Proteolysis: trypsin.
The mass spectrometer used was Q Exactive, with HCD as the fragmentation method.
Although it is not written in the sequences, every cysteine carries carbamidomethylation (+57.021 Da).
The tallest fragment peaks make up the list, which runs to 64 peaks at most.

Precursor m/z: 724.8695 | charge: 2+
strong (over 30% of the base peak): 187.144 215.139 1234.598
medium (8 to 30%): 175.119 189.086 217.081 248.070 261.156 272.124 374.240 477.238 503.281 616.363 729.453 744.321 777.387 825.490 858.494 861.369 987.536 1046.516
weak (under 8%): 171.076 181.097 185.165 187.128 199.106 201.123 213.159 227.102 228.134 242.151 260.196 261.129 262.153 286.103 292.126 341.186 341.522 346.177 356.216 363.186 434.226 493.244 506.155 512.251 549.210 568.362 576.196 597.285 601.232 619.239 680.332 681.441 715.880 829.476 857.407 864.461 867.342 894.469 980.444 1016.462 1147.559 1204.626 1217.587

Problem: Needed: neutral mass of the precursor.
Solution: From (m/z − 1.00728) × 2 we get 1447.724 Da.

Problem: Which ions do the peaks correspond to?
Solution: 261.156 -> y2; 374.240 -> y3; 503.281 -> y4; 616.363 -> y5; 729.453 -> y6; 858.494 -> y7; 987.536 -> y8; 1147.559 -> y9; 1234.598 -> y10; 215.139 -> b2; 187.144 -> a2; 201.123 -> int. LS; 228.134 -> int. IN; 248.070 -> int. SC; 356.216 -> int. EIL; 506.155 -> int. SCEE

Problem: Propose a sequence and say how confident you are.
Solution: TLSCEEILEINK (confidence 99%)

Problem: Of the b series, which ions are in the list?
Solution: b2.

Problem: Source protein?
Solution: Farnesyl diphosphate synthase (ispA, O66952), residues 128 to 139.

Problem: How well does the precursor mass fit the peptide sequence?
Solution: That is an error of +1.1 ppm, since the calculated m/z is 724.8687.

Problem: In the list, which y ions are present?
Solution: y2, y3, y4, y5, y6, y7, y8, y9 and y10.